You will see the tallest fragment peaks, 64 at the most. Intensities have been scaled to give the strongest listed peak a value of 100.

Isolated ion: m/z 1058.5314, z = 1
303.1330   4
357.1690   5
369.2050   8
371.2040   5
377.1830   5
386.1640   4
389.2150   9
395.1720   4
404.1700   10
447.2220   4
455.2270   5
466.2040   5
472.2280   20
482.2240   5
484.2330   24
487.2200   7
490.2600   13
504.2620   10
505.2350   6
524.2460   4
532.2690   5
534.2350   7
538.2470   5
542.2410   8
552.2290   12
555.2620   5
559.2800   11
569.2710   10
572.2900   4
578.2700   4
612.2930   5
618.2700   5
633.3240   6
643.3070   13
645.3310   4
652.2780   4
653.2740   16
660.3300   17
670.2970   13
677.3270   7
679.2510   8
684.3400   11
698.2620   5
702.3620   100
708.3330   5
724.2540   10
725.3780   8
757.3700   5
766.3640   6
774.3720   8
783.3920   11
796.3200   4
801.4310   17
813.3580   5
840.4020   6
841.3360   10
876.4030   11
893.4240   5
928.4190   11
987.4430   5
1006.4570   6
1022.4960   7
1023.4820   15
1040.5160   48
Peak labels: b3 at 357.1690; int(PTGL) at 369.2050; int(PTGLD) at 484.2330; y5 at 504.2620; b5-NH3 at 538.2470; b6 at 612.2930; y7-H2O at 684.3400; y7 at 702.3620; b7 at 725.3780; y8 at 801.4310; b8 at 840.4020; p-H2O at 1040.5160
Leading candidate: QEVPTGLDSI 99%
Error: -4.8 ppm
Backbone bonds with an ion: 6 of 9
Taxon: Homo sapiens
Observed mass: 1057.524 Da
Order not fixed by the main ion series: Q1-E2, P4-T5, S9-I10
Likely co-fragmented peptide: QFITSTNTF/1 at m/z 1058.51, with b3 at 389.2150; y4 at 482.2240; b4 at 490.2600; y6 at 670.2970; y7 at 783.3920; b8 at 893.4240

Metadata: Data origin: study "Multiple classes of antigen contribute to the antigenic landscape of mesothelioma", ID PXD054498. Sample species: Homo sapiens. Experimental condition: material: pleural effusion cells; clinical group: epithelioid malignant pleural mesothelioma; extract: HLA class I peptides (W6/32 immunoprecipitation). Which protease was used? None; the peptides were measured undigested. These spectra were measured on Bruker Daltonics timsTOF series.